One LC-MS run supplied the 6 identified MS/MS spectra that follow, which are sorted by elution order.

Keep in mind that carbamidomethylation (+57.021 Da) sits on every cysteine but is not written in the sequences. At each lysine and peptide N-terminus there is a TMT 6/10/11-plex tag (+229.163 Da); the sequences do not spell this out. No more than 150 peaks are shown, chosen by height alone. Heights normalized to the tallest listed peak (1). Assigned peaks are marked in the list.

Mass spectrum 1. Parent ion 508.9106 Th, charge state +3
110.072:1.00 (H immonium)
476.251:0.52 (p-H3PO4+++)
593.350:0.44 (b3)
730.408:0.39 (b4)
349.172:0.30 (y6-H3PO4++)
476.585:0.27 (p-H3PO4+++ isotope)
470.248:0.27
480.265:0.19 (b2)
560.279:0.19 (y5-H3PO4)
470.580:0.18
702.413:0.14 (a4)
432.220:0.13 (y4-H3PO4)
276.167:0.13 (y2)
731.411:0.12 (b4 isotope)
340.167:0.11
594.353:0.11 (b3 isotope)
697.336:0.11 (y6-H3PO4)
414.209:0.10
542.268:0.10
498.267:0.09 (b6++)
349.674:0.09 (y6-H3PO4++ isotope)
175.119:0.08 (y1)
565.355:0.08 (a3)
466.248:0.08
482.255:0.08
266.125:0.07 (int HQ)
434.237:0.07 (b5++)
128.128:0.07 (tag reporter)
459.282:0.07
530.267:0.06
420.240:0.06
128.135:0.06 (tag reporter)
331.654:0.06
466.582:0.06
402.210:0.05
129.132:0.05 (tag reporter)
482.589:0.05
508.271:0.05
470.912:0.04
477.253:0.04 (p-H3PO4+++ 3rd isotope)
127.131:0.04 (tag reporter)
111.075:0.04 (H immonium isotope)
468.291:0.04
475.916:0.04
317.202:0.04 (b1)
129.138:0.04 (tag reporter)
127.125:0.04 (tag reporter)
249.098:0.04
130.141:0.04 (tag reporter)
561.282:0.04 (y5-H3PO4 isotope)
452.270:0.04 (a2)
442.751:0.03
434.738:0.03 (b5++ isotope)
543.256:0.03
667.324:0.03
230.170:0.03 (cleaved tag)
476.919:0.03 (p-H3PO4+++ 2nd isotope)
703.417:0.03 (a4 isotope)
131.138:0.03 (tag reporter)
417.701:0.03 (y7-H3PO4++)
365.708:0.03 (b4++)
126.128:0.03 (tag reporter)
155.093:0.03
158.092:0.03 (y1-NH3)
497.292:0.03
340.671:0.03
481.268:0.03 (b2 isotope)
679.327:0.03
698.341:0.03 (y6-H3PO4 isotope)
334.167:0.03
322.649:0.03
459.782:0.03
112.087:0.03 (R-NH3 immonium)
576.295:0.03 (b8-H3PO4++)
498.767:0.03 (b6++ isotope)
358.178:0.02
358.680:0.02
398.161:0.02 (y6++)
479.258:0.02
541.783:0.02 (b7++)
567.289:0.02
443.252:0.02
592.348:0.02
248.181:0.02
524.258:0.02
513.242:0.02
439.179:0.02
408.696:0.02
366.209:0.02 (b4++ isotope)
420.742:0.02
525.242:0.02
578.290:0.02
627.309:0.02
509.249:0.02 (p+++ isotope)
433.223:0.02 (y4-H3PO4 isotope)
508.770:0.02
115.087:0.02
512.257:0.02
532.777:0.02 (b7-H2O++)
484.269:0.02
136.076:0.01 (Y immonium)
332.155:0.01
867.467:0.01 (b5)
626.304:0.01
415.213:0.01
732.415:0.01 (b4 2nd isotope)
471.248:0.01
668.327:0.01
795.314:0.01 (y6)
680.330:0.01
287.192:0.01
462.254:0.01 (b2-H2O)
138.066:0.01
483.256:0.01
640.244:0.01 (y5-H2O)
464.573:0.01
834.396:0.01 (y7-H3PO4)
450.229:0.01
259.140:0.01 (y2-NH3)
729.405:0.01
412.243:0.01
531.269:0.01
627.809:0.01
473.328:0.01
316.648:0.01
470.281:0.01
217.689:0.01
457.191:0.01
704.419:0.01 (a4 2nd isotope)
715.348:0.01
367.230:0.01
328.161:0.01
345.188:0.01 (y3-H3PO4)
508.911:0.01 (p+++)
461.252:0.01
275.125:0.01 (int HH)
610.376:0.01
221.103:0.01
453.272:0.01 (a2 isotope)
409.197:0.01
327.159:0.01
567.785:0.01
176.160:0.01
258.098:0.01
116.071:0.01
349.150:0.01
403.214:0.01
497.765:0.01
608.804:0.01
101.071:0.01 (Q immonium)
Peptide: SYLHHQSS(+79.97)TR (0.85) or SYLHHQS(+79.97)STR (0.15)
The doubt is over which residue is modified.
Explained intensity: 69%; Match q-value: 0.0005; From protein: Neogenin (neo1a, A0A8M3AUL1); Order not shown by the fragments: none

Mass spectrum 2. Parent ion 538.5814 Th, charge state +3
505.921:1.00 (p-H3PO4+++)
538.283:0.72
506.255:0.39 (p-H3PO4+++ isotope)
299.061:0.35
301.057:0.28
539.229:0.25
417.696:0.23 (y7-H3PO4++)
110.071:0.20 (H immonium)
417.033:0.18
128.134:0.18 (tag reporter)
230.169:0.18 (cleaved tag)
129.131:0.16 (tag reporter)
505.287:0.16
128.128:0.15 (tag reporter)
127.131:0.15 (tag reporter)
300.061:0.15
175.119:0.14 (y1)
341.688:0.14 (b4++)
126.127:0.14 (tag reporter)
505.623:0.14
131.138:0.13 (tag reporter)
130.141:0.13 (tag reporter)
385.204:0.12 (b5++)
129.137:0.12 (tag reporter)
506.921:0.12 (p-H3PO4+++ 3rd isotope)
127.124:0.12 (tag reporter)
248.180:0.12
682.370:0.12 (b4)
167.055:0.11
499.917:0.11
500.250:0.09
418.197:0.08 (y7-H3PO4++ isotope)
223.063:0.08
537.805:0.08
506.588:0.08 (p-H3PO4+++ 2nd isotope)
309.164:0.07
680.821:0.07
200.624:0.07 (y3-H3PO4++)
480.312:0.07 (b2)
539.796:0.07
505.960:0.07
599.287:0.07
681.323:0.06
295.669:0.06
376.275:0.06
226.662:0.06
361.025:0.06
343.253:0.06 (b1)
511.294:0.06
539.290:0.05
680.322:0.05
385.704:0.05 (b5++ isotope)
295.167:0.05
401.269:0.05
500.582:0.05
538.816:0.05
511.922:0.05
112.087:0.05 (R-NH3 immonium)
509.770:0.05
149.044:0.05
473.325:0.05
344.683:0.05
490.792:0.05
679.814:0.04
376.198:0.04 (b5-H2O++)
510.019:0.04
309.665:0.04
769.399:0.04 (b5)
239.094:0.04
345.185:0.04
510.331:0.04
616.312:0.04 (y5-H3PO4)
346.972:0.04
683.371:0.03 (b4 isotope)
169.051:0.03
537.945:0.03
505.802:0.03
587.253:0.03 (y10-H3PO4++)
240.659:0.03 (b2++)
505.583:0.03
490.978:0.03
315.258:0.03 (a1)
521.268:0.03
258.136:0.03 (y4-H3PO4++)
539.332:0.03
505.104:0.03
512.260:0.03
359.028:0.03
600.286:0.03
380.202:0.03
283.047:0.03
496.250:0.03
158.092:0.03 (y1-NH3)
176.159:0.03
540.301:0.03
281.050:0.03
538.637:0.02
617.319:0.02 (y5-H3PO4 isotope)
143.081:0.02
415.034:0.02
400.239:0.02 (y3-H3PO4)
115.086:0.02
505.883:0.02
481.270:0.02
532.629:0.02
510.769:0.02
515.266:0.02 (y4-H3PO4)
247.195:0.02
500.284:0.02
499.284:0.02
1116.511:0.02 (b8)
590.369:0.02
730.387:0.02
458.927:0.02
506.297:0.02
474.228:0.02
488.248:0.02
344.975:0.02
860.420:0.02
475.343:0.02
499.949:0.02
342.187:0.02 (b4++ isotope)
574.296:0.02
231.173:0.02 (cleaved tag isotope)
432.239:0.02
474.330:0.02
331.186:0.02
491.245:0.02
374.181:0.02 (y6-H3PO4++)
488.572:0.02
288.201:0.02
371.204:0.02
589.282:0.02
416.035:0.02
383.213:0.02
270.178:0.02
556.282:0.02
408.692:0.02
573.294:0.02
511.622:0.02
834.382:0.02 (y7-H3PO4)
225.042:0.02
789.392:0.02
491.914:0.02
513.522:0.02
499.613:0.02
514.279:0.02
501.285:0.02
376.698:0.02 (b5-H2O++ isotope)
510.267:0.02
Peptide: LHSDSMTDS(+79.97)RR (0.99)
Explained intensity: 46%; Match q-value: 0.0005; Order not shown by the fragments: S3-D4, M6-D8, S9-R10

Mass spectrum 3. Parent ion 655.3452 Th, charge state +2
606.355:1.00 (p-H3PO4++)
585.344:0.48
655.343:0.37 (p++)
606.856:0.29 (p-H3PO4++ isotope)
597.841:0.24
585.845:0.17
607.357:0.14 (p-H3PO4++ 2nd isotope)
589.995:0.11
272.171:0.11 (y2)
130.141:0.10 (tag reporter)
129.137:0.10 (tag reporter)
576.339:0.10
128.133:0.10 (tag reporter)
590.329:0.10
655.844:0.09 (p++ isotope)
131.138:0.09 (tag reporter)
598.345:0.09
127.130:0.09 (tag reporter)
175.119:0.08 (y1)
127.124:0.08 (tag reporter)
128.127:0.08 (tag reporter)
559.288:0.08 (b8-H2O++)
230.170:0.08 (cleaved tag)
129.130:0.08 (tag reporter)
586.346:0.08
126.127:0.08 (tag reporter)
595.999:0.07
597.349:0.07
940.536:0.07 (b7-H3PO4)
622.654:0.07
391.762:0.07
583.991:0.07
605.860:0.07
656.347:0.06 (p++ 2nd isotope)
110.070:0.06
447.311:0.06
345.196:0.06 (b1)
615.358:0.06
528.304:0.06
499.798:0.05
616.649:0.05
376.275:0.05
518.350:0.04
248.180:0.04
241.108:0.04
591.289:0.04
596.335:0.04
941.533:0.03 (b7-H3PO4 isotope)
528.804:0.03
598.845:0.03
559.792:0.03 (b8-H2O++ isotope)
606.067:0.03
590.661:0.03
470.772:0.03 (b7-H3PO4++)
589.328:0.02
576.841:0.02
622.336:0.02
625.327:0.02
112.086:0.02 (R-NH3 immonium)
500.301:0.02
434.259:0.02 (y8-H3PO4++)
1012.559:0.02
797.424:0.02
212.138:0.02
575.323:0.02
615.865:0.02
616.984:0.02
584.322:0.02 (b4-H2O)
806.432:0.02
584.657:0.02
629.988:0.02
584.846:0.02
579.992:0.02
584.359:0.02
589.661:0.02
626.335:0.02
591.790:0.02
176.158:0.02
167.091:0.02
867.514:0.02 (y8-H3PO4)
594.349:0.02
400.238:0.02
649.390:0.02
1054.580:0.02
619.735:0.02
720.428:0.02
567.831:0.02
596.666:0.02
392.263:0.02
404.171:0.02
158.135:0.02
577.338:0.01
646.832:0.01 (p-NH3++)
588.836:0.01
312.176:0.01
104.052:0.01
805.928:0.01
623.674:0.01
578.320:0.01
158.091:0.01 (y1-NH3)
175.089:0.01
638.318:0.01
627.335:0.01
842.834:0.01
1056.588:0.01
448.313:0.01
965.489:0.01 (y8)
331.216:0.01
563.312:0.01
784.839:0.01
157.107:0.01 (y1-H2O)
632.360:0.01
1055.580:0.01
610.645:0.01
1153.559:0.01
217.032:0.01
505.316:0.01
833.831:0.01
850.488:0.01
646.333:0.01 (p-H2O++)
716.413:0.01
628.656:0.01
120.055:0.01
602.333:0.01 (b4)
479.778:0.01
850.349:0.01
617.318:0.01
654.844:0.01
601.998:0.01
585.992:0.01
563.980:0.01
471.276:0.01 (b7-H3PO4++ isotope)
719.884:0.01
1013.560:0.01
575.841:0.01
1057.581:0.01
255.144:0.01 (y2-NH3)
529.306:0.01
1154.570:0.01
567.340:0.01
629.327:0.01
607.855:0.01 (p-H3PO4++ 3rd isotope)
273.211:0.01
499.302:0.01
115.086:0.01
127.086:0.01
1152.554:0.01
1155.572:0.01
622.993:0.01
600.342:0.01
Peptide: DLSGRLS(+79.97)PR (0.95)
Explained intensity: 49%; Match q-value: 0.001; From protein: Transcription factor HIVEP2a isoform X1 (hivep2a, A0AC58I3W1); Order not shown by the fragments: L2-G4, R5-S7

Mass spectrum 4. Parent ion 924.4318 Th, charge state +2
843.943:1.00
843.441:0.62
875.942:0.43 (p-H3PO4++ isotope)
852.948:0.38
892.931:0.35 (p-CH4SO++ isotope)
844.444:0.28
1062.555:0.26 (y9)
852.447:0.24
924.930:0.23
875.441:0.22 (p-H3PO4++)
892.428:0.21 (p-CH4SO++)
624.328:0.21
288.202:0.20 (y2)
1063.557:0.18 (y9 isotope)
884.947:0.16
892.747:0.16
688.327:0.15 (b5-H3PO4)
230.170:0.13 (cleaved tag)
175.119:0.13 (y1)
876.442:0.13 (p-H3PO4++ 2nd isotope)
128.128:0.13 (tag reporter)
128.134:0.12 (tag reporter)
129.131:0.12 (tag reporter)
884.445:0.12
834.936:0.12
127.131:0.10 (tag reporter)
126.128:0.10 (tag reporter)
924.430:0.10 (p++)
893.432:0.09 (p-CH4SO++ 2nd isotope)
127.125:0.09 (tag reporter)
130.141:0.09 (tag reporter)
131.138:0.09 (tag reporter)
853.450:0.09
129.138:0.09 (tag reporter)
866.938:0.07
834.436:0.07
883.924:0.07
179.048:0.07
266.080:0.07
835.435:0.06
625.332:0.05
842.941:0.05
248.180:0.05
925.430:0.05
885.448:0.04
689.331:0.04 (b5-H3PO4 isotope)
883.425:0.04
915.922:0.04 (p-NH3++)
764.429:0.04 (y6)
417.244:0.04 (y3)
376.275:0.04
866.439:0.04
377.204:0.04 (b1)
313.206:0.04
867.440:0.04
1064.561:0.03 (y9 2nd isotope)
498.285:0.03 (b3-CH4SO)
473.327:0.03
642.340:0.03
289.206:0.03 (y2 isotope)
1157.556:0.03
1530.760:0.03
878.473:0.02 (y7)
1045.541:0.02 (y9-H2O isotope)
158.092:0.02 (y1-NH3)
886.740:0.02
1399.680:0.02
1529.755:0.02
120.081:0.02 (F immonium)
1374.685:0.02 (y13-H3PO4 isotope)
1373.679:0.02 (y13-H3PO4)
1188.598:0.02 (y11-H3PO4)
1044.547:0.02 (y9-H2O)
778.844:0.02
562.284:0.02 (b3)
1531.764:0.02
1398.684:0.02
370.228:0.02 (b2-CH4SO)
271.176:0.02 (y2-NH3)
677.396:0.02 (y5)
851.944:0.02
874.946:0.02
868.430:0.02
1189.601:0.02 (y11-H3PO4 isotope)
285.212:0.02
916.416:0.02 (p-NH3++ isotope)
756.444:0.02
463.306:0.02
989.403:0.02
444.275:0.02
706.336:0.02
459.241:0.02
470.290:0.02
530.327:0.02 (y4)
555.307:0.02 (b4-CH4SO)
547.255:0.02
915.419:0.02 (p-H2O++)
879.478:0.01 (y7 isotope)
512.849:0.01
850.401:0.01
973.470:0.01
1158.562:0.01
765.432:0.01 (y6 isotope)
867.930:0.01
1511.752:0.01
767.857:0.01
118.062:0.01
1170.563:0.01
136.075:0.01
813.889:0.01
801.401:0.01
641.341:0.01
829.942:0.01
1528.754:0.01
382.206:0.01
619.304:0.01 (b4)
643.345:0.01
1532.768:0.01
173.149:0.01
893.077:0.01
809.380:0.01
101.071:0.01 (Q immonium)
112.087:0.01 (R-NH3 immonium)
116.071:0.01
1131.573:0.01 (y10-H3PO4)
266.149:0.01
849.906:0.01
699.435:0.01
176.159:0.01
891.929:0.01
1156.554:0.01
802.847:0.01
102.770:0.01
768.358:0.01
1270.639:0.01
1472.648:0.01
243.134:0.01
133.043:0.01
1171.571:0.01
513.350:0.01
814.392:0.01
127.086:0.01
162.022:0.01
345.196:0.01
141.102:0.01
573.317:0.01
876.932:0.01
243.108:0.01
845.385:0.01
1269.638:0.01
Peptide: M(+15.99)GQGS(+79.97)PSNSFIEIR (0.98)
Explained intensity: 44%; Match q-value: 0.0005; From protein: Optineurin (optn, Q5RI56); Order not shown by the fragments: G2-Q3, P6-S7

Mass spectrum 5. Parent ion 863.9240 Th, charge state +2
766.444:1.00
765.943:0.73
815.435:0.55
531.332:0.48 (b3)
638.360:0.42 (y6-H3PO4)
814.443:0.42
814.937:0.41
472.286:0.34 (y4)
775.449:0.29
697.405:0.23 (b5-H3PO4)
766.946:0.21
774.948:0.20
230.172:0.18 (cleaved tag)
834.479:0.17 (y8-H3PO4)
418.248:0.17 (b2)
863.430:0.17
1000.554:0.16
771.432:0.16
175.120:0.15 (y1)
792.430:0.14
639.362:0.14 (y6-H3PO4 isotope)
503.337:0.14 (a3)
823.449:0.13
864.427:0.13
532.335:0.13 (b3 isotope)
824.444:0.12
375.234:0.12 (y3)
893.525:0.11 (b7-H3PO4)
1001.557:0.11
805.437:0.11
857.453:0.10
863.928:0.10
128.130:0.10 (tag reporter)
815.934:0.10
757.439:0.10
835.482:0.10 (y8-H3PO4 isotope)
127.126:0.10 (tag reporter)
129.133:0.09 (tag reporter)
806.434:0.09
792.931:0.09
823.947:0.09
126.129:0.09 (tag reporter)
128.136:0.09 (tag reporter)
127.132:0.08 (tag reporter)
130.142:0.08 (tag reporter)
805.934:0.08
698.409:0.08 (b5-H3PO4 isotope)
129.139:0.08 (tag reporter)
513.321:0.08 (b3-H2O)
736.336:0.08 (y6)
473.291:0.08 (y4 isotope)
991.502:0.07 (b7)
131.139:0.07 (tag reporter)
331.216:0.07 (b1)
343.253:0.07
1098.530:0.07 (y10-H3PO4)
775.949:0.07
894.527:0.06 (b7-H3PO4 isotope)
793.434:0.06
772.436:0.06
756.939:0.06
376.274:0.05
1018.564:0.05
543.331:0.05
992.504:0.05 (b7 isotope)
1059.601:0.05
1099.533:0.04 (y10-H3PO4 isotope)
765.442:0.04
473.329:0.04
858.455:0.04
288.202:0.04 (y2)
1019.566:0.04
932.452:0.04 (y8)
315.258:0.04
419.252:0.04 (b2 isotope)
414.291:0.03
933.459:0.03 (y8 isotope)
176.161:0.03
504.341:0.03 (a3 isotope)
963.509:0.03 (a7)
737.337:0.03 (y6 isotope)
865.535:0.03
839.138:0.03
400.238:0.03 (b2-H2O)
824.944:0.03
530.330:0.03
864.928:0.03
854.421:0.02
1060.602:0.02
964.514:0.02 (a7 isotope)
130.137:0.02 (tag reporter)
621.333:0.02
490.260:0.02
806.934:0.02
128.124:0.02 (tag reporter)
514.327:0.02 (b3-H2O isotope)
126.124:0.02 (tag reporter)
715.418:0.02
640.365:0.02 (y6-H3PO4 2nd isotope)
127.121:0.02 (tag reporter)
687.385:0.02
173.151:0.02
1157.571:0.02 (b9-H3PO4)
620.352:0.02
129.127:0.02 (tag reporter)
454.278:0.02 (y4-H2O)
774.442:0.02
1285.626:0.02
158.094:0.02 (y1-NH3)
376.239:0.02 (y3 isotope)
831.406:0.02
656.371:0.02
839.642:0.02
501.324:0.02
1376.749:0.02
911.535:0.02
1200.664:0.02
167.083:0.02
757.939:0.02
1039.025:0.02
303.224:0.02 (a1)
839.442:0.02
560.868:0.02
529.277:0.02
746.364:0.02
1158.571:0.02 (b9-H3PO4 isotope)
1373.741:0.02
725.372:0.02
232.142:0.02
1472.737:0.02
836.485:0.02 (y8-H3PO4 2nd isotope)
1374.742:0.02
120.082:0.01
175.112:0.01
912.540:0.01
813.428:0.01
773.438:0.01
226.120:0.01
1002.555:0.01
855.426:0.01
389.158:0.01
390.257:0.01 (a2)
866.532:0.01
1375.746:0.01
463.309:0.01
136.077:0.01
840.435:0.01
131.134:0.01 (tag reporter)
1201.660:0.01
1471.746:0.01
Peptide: TSIPS(+79.97)PVPS(+79.97)PSLR (0.99)
Explained intensity: 40%; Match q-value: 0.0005; From protein: Ankyrin repeat and sterile alpha motif domain-containing protein 1B (anks1b, A5PMU4); Order not shown by the fragments: P4-S5, P6-V7, P8-S9

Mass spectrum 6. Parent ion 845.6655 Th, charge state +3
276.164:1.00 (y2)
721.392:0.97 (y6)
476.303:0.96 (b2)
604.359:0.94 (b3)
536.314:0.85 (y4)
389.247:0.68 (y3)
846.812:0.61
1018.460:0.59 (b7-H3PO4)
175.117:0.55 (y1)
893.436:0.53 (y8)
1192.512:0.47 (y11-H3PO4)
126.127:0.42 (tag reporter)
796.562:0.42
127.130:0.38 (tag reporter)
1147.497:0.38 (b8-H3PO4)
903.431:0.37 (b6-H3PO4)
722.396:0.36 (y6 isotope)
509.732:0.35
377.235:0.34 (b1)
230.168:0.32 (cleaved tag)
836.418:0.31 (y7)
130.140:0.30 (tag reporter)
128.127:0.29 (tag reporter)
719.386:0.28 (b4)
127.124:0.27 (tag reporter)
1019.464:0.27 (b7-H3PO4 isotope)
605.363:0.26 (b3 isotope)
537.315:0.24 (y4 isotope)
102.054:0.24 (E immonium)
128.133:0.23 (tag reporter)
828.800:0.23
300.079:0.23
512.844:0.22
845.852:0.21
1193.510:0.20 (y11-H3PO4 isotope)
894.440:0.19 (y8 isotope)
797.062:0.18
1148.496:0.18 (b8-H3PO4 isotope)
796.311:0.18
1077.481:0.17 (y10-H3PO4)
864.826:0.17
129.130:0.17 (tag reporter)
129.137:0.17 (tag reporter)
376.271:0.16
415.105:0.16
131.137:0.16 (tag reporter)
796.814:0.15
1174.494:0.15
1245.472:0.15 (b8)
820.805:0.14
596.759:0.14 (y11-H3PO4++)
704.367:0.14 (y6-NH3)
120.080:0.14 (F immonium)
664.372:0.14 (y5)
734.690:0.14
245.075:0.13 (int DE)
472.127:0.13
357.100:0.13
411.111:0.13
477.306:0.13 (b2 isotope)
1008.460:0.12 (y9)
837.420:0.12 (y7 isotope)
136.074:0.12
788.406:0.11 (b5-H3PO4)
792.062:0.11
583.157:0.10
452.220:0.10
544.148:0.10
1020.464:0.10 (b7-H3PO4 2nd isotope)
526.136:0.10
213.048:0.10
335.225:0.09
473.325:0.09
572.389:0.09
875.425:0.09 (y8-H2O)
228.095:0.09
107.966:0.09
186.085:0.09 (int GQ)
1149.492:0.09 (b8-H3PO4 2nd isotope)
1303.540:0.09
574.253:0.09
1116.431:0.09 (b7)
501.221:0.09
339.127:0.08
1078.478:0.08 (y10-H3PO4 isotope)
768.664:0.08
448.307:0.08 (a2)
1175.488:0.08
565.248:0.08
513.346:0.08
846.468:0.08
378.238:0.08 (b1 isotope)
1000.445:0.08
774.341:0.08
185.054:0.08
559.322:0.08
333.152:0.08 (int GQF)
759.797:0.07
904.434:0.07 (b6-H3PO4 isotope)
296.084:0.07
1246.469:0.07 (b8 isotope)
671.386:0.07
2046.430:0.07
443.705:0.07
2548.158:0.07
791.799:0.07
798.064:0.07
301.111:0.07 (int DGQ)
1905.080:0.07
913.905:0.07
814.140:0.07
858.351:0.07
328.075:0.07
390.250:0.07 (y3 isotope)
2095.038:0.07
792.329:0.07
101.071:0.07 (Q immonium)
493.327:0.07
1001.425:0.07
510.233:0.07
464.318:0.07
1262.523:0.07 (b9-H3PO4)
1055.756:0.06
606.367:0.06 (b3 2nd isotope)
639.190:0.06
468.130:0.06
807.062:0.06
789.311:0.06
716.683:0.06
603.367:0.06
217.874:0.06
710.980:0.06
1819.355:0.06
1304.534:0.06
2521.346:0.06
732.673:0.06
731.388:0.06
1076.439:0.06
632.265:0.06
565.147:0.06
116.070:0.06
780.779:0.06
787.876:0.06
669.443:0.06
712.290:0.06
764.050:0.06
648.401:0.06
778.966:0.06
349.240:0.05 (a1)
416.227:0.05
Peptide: FVQDS(+79.97)DDEDS(+79.97)DGDGQFLTR (0.99)
Explained intensity: 64%; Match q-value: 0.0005; From protein: Protein KRI1 homolog (kri1, Q6DRJ4); Order not shown by the fragments: S5-D7, D9-S10

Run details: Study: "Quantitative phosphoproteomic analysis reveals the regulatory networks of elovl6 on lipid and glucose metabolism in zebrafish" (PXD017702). Source organism: Danio rerio. Liver lysis in 8 M urea, trypsin digestion, TMT labelling and pooling, high-pH reverse-phase fractionation into 6 fractions, IMAC phosphopeptide enrichment; nanoLC (EASY-nLC 1000) Q Exactive Plus DDA, HCD. Recorded for this sample: material: liver; extract: IMAC phosphopeptide enrichment; tmt mix: wild type and elovl6 knockout livers. Protein digestion was performed with trypsin. Acquisition: HCD on Q Exactive Plus.